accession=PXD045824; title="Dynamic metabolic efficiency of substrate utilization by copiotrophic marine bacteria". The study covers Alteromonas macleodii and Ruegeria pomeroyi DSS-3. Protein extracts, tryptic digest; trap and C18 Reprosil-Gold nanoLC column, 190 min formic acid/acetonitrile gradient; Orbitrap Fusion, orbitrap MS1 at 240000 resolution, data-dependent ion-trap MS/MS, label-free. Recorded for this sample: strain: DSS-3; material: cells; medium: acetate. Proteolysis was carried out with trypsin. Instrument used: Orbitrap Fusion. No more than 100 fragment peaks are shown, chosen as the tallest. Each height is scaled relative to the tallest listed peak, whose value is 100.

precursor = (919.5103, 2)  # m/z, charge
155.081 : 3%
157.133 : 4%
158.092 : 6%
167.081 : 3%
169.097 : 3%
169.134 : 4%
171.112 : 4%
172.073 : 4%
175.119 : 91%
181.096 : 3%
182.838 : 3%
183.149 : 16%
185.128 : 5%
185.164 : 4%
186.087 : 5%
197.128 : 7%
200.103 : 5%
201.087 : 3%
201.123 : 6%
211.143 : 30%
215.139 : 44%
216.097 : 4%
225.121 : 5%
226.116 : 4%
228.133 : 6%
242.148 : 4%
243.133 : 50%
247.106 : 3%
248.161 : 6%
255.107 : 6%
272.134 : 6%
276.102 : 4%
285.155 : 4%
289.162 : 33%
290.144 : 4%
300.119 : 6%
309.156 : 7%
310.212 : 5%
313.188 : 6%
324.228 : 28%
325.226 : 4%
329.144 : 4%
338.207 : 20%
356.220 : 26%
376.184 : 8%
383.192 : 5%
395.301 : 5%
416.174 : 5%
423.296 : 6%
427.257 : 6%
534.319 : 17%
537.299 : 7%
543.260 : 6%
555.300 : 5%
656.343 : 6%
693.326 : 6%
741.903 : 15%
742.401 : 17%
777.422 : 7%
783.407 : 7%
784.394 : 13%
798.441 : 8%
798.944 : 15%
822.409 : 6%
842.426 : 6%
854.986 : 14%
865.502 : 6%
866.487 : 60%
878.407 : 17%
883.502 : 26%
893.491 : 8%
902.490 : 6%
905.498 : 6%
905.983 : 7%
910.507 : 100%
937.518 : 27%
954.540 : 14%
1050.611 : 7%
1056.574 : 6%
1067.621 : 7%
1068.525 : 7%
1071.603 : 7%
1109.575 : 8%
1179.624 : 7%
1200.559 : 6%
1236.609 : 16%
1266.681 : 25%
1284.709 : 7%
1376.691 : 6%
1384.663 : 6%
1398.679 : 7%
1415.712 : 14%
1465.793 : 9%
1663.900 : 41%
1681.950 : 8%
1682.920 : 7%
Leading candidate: EIIAQSELAPILNRDR
Certainty: 0.99
Runners-up: none found
Chemical formula: C79H136N24O26
Theoretical neutral mass: 1837.0058 Da
Share of listed intensity explained: 66%
Backbone bonds with an ion: 9 of 15
Source protein: Protein HflK (SPO1329, Q5LTT3)
Taxon: Ruegeria pomeroyi
Fragment ions: 910.507 (precursor-H2O²⁺); 175.119 (y1); 866.487 (y7-NH3); 243.133 (b2); 215.139 (a2); 1663.900 (b15); 211.143 (int. PI); 324.228 (int. PIL); 356.220 (b3); 883.502 (y7); 1266.681 (y11-NH3); 338.207 (b3-H2O); 742.401 (y13²⁺ isotope); 534.319 (y9²⁺); 183.149 (int. PI-CO); 798.944 (y14²⁺ isotope); 741.903 (y13²⁺); 854.986 (y15²⁺); 954.540 (y8); 1465.793 (y13-NH3); 798.441 (y14²⁺); 537.299 (b5-H2O); 1067.621 (y9); 1050.611 (y9-NH3); 656.343 (y5-NH3); 272.134 (y2-H2O); 427.257 (b4); 865.502 (y7-H2O); 313.188 (int. IAQ); 543.260 (y4-NH3); 158.092 (y1-NH3); 228.133 (int. LN); 225.121 (b2-H2O); 200.103 (int. AQ); 185.128 (int. IA); 416.174 (int. AQSE); 216.097 (int. QS); 157.133 (int. IA-CO); 290.144 (y2); 169.097 (int. AP)